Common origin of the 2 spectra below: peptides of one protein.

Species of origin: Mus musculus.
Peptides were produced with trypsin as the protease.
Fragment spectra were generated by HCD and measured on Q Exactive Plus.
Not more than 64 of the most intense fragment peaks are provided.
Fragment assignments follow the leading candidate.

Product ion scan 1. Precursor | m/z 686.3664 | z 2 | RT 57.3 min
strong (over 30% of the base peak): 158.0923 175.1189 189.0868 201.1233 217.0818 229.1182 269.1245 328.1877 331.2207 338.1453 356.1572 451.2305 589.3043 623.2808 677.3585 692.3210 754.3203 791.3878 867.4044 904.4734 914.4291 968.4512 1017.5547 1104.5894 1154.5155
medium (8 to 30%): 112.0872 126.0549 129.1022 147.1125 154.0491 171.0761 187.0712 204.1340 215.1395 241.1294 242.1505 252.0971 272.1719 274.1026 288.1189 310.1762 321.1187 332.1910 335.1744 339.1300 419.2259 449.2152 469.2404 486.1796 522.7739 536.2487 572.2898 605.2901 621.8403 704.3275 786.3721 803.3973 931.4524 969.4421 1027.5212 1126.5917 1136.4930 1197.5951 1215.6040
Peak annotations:
175.1189 y1
331.2207 y2
589.3043 y4
704.3275 y5
803.3973 y6
931.4524 y7
522.7739 y8²⁺
621.8403 y10²⁺
229.1182 b2
328.1877 b3
1197.5951 b10
158.0923 y1-NH3
786.3721 y6-NH3
914.4291 y7-NH3
1027.5212 y8-NH3
1126.5917 y9-NH3
310.1762 b3-H2O
201.1233 a2
677.3585 parent-H2O²⁺
112.0872 imm(R-NH3)
Candidate: EVVLQVDEERR (very strong)

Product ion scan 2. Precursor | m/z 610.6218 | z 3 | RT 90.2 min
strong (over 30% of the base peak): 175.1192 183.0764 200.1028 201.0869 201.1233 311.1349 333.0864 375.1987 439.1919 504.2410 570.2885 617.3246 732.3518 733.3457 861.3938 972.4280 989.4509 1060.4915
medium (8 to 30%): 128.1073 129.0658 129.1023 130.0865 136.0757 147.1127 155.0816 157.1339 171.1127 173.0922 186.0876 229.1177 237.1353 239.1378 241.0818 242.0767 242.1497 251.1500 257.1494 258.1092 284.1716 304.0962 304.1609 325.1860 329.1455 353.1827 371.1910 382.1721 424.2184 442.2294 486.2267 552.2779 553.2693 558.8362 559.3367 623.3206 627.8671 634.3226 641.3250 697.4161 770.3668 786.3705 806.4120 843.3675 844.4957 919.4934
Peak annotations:
175.1192 y1
304.1609 y2
375.1987 y3
504.2410 y4
617.3246 y5
732.3518 y6
861.3938 y7
989.4509 y8
1060.4915 y9
201.0869 b2
329.1455 b3
570.2885 b6
641.3250 b7
770.3668 b8
486.2267 y4-H2O
972.4280 y8-NH3
183.0764 b2-H2O
311.1349 b3-H2O
382.1721 b4-H2O
439.1919 b5-H2O
552.2779 b6-H2O
623.3206 b7-H2O
173.0922 a2
129.0658 int(AG)
171.1127 int(GL)
200.1028 int(AQ)
201.1233 int(DL-CO)
229.1177 int(DL)
242.1497 int(AGL)
258.1092 int(QE)
371.1910 int(GLAE)
Candidate: EAQAGLAEAQEDLEAER (very strong)

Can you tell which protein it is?
Myosin-14 (Myh14, Q6URW6).